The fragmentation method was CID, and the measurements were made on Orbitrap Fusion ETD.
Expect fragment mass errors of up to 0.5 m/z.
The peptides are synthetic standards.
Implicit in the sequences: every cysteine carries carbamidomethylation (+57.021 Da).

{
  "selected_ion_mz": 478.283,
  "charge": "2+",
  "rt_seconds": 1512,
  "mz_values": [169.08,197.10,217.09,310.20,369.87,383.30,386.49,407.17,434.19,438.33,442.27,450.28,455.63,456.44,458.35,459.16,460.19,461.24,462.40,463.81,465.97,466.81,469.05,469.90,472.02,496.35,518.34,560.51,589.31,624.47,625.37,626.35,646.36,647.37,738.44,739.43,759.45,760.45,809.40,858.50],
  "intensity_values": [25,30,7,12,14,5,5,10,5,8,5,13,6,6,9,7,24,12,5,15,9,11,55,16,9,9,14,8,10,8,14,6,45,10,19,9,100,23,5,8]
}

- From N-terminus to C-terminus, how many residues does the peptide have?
  The peptide is 10 residues long.

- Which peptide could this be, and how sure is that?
  PVLGAGSLNK, 99%

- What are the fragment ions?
  169.08 [a2] | 197.10 [b2] | 310.20 [b3] | 438.33 [b5] | 461.24 [y4] | 469.05 [prec-18^2] | 518.34 [y5] | 589.31 [y6] | 646.36 [y7] | 647.37 [y7+i] | 759.45 [y8] | 760.45 [y8+i] | 809.40 [b9] | 858.50 [y9]

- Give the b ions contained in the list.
  b2, b3, b5 and b9.

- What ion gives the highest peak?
  The peak at m/z 759.45 is assigned to y8, which represents the last 8 residues (LGAGSLNK), charge 1+.

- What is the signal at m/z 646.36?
  At m/z 646.36: y7, corresponding to the last 7 residues (GAGSLNK), charge 1+.

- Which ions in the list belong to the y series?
  y4, y5, y6, y7, y8 and y9.